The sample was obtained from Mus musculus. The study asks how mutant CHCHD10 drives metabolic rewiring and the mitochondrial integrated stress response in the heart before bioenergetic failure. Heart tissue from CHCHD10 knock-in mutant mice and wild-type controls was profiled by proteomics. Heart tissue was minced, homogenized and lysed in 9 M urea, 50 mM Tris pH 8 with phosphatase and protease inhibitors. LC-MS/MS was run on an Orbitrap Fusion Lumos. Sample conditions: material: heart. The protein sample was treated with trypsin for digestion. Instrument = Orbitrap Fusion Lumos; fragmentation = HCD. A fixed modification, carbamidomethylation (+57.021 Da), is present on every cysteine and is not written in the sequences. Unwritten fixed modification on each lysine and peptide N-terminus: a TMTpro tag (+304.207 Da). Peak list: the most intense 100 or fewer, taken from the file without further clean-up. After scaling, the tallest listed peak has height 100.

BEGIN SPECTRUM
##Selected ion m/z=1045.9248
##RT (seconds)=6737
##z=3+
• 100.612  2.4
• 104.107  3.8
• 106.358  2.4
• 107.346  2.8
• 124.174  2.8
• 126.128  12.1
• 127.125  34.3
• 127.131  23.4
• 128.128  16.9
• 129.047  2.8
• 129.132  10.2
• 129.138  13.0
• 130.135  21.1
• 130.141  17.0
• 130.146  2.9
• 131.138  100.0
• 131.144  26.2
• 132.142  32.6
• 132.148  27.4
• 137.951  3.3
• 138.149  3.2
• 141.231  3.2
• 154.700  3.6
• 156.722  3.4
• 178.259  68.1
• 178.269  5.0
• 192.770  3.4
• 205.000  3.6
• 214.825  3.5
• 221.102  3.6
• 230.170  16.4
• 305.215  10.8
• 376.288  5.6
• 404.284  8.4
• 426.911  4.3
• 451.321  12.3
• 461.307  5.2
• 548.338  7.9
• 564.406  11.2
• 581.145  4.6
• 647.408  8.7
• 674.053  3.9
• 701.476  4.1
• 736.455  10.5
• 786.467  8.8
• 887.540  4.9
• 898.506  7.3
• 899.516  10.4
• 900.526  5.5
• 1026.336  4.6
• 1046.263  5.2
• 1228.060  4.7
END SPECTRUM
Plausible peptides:
1. VGSVLQEGCEKISQLYGDLK	0.90
PTMs: only the fixed ones; Monoisotopic mass: 3134.7467 Da; Precursor error: +1.9 ppm; Backbone bonds with an ion: 9 of 19; Species: Mus musculus; Precursor neutral mass: 3134.753 Da
Explained peaks:
131.138,reporter
127.125,reporter
132.142,reporter
132.148,reporter
131.144,reporter
127.131,reporter
130.135,reporter
130.141,reporter
128.128,reporter
129.138,reporter
451.321,y1
126.128,reporter
564.406,y2
305.215,intact tag
736.455,y4
899.516,y5
129.132,reporter
647.408,b4
404.284,b1
548.338,b3
898.506,b11++
376.288,a1
900.526,y5 isotope
461.307,b2
130.146,reporter